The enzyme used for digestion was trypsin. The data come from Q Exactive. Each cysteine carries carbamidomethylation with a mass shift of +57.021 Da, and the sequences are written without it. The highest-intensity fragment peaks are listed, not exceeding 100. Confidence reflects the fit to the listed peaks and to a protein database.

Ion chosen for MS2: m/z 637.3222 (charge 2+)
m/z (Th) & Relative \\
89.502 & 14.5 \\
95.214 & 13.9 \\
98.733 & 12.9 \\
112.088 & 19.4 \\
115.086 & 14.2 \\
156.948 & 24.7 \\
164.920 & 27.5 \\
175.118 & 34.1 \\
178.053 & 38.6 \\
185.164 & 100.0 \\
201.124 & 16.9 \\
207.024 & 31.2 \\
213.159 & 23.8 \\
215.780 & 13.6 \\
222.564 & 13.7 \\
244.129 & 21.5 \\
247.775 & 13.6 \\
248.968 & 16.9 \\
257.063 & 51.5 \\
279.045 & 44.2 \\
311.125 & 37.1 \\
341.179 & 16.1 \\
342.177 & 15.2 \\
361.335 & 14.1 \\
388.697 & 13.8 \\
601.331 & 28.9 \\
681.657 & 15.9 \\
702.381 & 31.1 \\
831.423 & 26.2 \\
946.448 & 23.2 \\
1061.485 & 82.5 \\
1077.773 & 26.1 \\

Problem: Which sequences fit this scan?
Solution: VLDDETANAVAR
Confidence: 99%

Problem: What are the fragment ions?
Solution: y1+ +R 175.118, y6+ 601.331, y7+ +T 702.381, y8+ +E 831.423, y9+ +D 946.448, y10+ +D 1061.485, b2+ +VL 213.159, a2+ 185.164

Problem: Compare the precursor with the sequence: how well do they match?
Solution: Calculated m/z: 637.3228; error: -0.9 ppm.

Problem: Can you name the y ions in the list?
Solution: y1, y6, y7, y8, y9 and y10.

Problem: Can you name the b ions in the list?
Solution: b2.

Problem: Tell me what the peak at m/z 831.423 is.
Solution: Identity of m/z 831.423: y8+ - the last 8 residues (ETANAVAR), charge 1+.